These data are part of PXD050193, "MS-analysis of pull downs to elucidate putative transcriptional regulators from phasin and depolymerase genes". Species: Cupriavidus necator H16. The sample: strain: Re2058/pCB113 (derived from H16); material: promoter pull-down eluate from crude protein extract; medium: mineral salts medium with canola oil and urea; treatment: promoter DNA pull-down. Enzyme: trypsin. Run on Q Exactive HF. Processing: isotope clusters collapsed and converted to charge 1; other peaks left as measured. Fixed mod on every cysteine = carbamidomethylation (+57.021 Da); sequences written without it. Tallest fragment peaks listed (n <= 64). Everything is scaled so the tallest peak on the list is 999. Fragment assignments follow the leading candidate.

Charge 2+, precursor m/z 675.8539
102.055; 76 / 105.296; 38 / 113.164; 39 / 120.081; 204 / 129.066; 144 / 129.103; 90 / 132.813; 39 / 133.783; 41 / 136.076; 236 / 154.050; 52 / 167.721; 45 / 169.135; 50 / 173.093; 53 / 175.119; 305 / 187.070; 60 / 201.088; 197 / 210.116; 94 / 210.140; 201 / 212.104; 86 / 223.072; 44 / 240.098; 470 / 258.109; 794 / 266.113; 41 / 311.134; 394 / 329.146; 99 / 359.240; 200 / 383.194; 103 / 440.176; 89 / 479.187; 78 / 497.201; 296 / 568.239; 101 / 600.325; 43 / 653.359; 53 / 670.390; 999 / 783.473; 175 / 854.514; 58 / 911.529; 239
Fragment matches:
y_1 175.119
y_3 359.240
y_6 670.390
y_7 783.473
y_8 854.514
y_9 911.529
b_2 240.098
b_3 311.134
b_4 440.176
b_5 497.201
b_6 568.239
y_6-NH3 653.359
b_2-NH3 223.072
b_5-H2O 479.187
a_2 212.104
int. GA 129.066
int. AE-CO 173.093
int. EG 187.070
int. AE 201.088
int. AEG 258.109
int. QAE 329.146
int. PVDA 383.194
imm. E 102.055
Assignment: (-17.03)-QQAEGAIPVDAIR
Conf.: 99%
Modifications: cyclisation to pyroglutamate on the N-terminus
Elemental formula: C58H95N17O20
Theoretical neutral mass: 1349.6939 Da
Mass error: -0.5 ppm
Intensity explained: 81%
From protein: Cell division protein ZapA (H16_A2974, Q0K7H1)
Residues: 72-84
Protein's organism: Cupriavidus necator
Measured neutral mass: 1349.693 Da